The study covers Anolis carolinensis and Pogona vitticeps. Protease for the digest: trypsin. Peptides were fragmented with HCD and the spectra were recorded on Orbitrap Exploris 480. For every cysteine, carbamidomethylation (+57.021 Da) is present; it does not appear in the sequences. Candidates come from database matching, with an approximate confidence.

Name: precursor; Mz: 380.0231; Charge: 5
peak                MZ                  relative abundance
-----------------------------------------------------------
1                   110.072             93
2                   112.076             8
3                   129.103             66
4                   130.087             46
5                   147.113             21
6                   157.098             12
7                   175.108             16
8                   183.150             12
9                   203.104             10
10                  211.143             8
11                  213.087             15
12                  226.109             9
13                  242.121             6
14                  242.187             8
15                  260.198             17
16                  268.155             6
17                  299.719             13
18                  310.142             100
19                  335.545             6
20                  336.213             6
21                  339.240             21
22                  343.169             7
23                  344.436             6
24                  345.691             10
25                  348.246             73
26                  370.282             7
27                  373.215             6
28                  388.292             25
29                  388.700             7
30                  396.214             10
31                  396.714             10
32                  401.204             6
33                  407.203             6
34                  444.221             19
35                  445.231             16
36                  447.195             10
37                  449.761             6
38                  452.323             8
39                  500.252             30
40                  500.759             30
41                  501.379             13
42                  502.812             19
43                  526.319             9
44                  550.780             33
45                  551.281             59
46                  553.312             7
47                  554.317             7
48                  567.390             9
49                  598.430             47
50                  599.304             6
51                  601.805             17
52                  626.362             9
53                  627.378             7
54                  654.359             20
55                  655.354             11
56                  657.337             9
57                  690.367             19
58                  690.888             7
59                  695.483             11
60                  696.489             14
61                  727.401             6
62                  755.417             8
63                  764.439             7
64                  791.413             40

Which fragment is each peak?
{"147.113": "y1", "260.198": "y2", "388.292": "y3", "501.379": "y4", "598.430": "y5", "299.719": "y5²⁺", "695.483": "y6", "348.246": "y6²⁺", "502.812": "y9²⁺", "335.545": "y9³⁺", "203.104": "b2", "401.204": "b11³⁺", "129.103": "y1-H2O", "130.087": "y1-NH3", "242.187": "y2-H2O", "370.282": "y3-H2O", "175.108": "a2", "310.142": "internal PPD", "339.240": "internal PIK", "444.221": "internal TARD", "452.323": "internal PIKL", "657.337": "internal PIHPPD", "110.072": "imm H"}

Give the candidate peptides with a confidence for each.
TTARDPIHPPDPPIKLK
Match probability: 0.99
Competing matches: none

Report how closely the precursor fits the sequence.
The computed m/z is 380.0199; the error is therefore +8.5 ppm.